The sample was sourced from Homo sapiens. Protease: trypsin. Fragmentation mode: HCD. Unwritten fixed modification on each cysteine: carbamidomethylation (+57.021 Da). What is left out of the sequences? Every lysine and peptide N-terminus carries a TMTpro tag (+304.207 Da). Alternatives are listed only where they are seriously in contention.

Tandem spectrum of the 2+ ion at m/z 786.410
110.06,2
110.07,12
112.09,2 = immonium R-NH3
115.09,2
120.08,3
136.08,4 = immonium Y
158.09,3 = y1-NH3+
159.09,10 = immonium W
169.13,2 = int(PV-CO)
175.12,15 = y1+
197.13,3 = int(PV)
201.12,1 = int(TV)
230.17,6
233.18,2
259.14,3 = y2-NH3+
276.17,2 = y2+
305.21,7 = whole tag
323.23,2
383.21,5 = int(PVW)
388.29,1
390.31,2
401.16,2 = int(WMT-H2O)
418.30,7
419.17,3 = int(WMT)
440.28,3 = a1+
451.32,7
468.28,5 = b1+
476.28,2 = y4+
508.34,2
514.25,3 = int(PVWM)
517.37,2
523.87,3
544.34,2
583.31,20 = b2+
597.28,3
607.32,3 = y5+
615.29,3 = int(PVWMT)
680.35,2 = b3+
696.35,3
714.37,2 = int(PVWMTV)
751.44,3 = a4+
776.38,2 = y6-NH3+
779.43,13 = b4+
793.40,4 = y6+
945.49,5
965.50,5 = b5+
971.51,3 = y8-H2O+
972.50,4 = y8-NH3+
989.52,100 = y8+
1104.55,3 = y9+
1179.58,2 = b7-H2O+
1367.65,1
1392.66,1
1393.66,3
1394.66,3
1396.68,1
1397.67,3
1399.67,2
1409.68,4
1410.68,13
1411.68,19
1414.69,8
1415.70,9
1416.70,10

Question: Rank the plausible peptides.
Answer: YDPVWMTVTR [0.90]

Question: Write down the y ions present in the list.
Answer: y1, y2, y4, y5, y6, y8 and y9.

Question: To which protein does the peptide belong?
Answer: DNA repair protein complementing XP-C cells (XPC, Q01831), residues 585 to 594.